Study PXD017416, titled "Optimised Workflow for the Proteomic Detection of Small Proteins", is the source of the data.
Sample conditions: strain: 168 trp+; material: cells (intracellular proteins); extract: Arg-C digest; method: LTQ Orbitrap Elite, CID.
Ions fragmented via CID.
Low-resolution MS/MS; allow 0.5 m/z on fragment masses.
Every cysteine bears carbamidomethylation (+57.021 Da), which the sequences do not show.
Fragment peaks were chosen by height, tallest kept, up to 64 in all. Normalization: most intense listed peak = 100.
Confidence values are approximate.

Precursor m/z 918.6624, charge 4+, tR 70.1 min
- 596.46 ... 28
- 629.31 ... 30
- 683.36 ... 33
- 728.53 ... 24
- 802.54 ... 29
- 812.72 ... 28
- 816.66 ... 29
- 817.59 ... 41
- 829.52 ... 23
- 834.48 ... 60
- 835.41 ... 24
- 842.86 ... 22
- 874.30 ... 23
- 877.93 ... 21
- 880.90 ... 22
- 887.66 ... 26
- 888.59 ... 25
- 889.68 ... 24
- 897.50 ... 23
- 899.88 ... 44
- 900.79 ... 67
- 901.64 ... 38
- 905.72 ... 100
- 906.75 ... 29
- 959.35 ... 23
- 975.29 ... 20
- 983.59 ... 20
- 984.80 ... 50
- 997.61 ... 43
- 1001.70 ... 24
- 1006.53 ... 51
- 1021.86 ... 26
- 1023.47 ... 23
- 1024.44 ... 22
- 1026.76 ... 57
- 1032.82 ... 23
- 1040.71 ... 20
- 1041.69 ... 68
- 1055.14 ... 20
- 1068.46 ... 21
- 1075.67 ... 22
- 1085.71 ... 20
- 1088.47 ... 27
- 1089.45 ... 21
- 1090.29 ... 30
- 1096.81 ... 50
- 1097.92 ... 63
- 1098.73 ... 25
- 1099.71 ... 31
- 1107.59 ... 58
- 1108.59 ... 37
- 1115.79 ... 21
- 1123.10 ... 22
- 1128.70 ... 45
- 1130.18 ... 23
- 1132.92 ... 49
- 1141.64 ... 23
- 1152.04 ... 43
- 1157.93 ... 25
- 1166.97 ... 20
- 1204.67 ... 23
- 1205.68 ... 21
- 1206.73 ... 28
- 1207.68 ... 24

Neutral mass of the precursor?
The calculation (m/z − 1.00728) × 4 returns 3670.620 Da.

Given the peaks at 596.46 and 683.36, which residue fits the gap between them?
For a gap of 86.90, the match is serine (S), with residue mass 87.03.

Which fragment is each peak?
y5 596.46
y6 683.36
y10 1204.67
y16²⁺ 959.35
y18²⁺ 1068.46
y19²⁺ 1096.81
b8 802.54
b22²⁺ 1141.64
b20²⁺ or y9 1041.69
y10 13C 1205.68

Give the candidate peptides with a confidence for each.
NSSTIDALSTMVMEGSMVKVISWYDNESGYSNR (99%)

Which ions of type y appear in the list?
y5, y6, y10, y16, y18 and y19.

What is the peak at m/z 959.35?
The identity of the m/z 959.35 peak is y16²⁺: the last 16 residues (VKVISWYDNESGYSNR), charge 2+.

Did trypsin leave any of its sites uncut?
The count is 1, after K19.

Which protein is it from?
Glyceraldehyde-3-phosphate dehydrogenase 1 (gapA, P09124), residues 290 to 322.